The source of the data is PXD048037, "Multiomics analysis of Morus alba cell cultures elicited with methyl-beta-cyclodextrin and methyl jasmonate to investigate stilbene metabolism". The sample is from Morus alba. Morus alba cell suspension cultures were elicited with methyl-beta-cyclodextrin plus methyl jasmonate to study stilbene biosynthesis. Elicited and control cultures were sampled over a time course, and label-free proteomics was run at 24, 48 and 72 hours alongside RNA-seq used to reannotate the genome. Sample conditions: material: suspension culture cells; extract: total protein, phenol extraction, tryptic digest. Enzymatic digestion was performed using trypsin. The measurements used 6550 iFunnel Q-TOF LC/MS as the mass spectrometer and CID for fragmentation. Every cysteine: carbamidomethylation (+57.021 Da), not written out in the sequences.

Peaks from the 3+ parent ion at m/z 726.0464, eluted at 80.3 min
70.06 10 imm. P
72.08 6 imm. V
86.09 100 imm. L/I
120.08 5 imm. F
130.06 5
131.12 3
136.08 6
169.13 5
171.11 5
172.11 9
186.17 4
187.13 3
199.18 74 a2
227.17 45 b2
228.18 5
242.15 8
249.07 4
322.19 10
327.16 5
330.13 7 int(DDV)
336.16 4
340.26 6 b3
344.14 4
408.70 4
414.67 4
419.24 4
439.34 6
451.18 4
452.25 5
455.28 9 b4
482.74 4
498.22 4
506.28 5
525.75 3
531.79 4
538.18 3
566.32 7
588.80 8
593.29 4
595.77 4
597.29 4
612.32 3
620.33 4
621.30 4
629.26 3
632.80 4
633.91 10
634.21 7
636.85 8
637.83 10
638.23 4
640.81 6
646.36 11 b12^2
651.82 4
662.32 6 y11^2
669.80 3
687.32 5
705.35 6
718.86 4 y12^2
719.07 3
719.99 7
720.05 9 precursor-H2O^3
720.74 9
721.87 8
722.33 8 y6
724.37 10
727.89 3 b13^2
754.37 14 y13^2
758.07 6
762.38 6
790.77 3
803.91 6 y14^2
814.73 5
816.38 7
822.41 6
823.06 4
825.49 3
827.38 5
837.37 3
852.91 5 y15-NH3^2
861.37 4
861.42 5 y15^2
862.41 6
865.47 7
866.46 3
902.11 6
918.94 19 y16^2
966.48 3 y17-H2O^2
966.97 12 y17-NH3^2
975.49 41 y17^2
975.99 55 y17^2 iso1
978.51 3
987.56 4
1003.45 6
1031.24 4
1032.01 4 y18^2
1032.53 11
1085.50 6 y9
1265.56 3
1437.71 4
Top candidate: ILLDDVAITHLSYSPEFSR (prob. 99%)
Elemental formula: C99H154N24O31 | Monoisotopic mass: 2175.1212 Da | Error: -1.8 ppm | Measured neutral mass: 2175.117 Da | Specificity: one end was not made by the enzyme